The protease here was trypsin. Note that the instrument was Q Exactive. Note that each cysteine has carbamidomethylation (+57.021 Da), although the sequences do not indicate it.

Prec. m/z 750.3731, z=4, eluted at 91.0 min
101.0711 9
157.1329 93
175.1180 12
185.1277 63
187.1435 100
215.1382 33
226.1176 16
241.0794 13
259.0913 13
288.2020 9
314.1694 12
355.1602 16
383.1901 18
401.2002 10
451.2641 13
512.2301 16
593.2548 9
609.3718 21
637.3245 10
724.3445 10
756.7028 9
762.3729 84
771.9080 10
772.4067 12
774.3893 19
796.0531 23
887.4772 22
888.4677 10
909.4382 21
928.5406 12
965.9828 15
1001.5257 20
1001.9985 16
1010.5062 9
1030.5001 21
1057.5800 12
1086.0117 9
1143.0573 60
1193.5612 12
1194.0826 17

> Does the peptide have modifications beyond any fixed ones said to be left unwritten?
Yes. Mods: a diglycine remnant of ubiquitin on K14.

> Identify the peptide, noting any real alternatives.
ALEEGLTPQEICDK(gg)YHIIHADIYR
Certainty: 0.99

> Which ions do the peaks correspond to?
immonium Q = 101.0711; a_2 = 157.1329; y_1 = 175.1180; b_2 = 185.1277; int(LT-28) = 187.1435; int(LT) = 215.1382; int(PQ) = 226.1176; int(EE-18) = 241.0794; int(EE) = 259.0913; b_3 = 314.1694; int(PQE) = 355.1602; int(EGLT) = 401.2002; y_3 = 451.2641; y_5 = 637.3245; y_17^3+ = 762.3729; y_11^2+ = 771.9080; y_11^2+ isotope = 772.4067; y_6 = 774.3893; y_18^3+ = 796.0531; y_7 = 887.4772; y_13^2+ = 909.4382; y_14^2+ = 965.9828; y_15^2+ = 1030.5001; y_16-17^2+ = 1086.0117; y_17^2+ = 1143.0573

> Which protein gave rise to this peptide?
Methionine--tRNA ligase, cytoplasmic (MARS1, P56192), residues 322 to 345.

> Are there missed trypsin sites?
Missed cleavages: none.

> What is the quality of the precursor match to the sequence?
The calculated value is m/z 750.3736, and the resulting error is -0.7 ppm.